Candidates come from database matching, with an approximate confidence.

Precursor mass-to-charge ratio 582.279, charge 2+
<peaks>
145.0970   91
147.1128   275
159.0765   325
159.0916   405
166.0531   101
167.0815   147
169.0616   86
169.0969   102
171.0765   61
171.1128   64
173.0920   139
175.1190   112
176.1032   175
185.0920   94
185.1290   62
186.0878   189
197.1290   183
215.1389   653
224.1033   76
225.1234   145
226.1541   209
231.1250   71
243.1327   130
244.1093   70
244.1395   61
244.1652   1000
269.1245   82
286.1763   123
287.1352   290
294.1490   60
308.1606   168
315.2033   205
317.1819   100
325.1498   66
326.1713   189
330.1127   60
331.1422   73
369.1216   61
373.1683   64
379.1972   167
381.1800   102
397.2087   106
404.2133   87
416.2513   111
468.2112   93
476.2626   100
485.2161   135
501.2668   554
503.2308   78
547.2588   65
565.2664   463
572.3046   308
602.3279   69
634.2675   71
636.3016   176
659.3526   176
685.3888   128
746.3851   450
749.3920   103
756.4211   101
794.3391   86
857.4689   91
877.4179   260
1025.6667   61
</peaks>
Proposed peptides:
1. TGQMSGWTAPK 99%
Modifications: none; Molecular formula: C50H78N14O16S; Monoisotopic mass: 1162.5441 Da; Matched intensity: 37%; Backbone bonds with an ion: 9 of 10; Source protein: Aconitate hydratase, mitochondrial (MMYC01_203991, A0A175W3J0); Position in protein: 241-251; Species: Madurella mycetomatis; Precursor neutral mass: 1162.543 Da
Annotation: 244.17: y2, 746.39: y7, 159.09: imm(W), 159.08: b2, 287.14: b3, 147.11: y1, 877.42: y8, 226.15: y2-H2O, 315.20: y3, 659.35: y6, 416.25: y4, 269.12: b3-H2O, 331.14: internal SGW, 602.33: y5

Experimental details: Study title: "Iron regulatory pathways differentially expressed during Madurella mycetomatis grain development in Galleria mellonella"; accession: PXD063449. Source organism: Madurella mycetomatis. Sample details: strain: MM55; material: mycelia; treatment: iron limitation; time: 7 days; medium: iron-deplete yeast nitrogen base with glucose and glutamine, pH 6.5; extract: SDS lysate, FASP tryptic digest. Proteins were digested with trypsin. Run on Q Exactive, fragmented with HCD.